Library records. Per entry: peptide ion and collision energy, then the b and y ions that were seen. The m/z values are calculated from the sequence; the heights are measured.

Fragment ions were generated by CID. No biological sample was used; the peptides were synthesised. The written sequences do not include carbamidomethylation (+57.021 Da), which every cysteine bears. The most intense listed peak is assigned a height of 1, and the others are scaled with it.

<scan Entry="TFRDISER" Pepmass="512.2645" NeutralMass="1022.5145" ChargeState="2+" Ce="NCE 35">
<mz>175.1190 249.1234 304.1616 310.1559 317.1714 388.2065 391.1936 405.2245 425.2087 461.7407 504.2776 520.2514 619.3046 633.3355 720.3675 775.4057 849.4101 922.4741</mz>
<intensity>0.317 0.063 0.036 0.003 0.003 0.105 0.130 0.131 0.009 0.056 1.000 0.604 0.368 0.128 0.123 0.011 0.728 0.003</intensity>
<annotation>"y1" "b2" "y2" "y5^2" "b5^2" "y6^2" "y3" "b3" "b7^2" "y7^2" "y4" "b4" "y5" "b5" "b6" "y6" "b7" "y7"</annotation>
</scan>

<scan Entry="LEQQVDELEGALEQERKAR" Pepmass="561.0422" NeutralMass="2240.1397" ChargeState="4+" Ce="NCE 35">
<mz>175.1190 187.6292 243.1339 246.1561 263.1559 265.6797 330.2010 371.1925 374.2510 386.5510 394.2303 429.5652 458.7516 467.2599 499.2511 510.2741 515.2936 530.3521 548.6165 550.8122 579.3229 581.6392 598.3195 624.3254 643.8442 667.0116 689.6833 700.3862 710.0258 713.3464 764.9075 787.4533 822.4210 842.3890 871.9552 916.4959 934.4553 935.9845 955.4731 1029.5800 1084.5157 1100.6171 1141.5371 1212.5742</mz>
<intensity>0.003 0.004 0.175 0.005 0.001 0.015 0.008 0.044 0.005 0.031 0.030 0.045 0.132 0.117 0.069 0.028 0.233 0.008 0.152 0.140 0.822 0.080 0.151 0.140 1.000 0.596 0.003 0.180 0.073 0.075 0.083 0.002 0.106 0.342 0.017 0.001 0.002 0.003 0.081 0.001 0.005 0.001 0.007 0.010</intensity>
<annotation>"y1" "y3^2" "b2" "y2" "y6^3" "y4^2" "y5^2" "b3" "y3" "y10^3" "y6^2" "y11^3" "y7^2" "y12^3" "b4" "y13^3" "y8^2" "y4" "y14^3" "y9^2" "y10^2" "y15^3" "b5" "y16^3" "y11^2" "y17^3" "b18^3" "y12^2" "y18^3" "b6" "y13^2" "y6" "y14^2" "b7" "y15^2" "y7" "b16^2" "y16^2" "b8" "y8" "b9" "y9" "b10" "b11"</annotation>
</scan>

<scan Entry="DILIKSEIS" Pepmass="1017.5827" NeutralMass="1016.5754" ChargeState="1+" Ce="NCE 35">
<mz>342.2024 348.1765 435.2086 455.2864 563.3035 583.3813 670.4134 676.3876 789.4716 799.4560 902.5557 912.5400</mz>
<intensity>0.218 0.001 0.002 0.229 0.181 0.045 0.139 0.098 0.059 0.413 0.075 1.000</intensity>
<annotation>"b3" "y3" "y4" "b4" "y5" "b5" "b6" "y6" "y7" "b7" "y8" "b8"</annotation>
</scan>

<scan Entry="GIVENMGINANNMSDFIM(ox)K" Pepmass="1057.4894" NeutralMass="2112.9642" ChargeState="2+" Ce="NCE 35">
<mz>294.1482 399.2238 407.2323 513.2667 554.3007 558.2466 593.7652 644.3073 650.7867 669.3276 701.3287 707.3287 756.3597 801.3597 814.4128 858.3811 887.4001 922.9024 928.4557 972.4366 999.4928 1001.4431 1028.9786 1113.5358 1115.4860 1186.5231 1227.5786 1300.5660 1358.6191 1413.6501 1445.6511 1470.6715 1560.6781 1601.7120 1707.7465 1715.7550 1820.8306 1844.7976 1967.8660</mz>
<intensity>0.004 0.037 0.090 0.050 0.222 0.016 0.007 0.155 0.028 0.185 0.054 0.016 0.366 0.039 0.264 0.137 0.203 0.248 0.094 0.182 0.174 0.250 0.044 0.066 0.417 0.337 0.042 1.000 0.139 0.133 0.063 0.449 0.080 0.124 0.059 0.053 0.057 0.020 0.036</intensity>
<annotation>"y2" "b4" "y3" "b5" "y4" "y9^2" "y10^2" "b6" "y11^2" "y5" "b7" "y12^2" "y6" "y14^2" "b8" "y15^2" "y7" "y16^2" "b9" "y17^2" "b10" "y8" "y18^2" "b11" "y9" "y10" "b12" "y11" "b13" "y12" "b14" "y13" "b15" "y14" "b16" "y15" "b17" "y16" "b18"</annotation>
</scan>

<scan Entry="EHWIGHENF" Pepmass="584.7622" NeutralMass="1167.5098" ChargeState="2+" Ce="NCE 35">
<mz>166.0863 267.1088 280.1292 302.1297 312.1505 380.6799 409.1718 445.2012 453.1881 502.2227 520.2408 546.2307 566.2722 603.2521 623.2936 716.3362 760.3525 889.3951 902.4155 1003.4380 1039.4745</mz>
<intensity>0.035 0.370 0.146 0.008 0.013 0.033 0.062 0.037 0.396 0.896 0.426 0.131 1.000 0.686 0.057 0.413 0.156 0.140 0.995 0.052 0.009</intensity>
<annotation>"y1" "b2" "y2" "y5^2" "b5^2" "b6^2" "y3" "b7^2" "b3" "b8^2" "y8^2" "y4" "b4" "y5" "b5" "y6" "b6" "b7" "y7" "b8" "y8"</annotation>
</scan>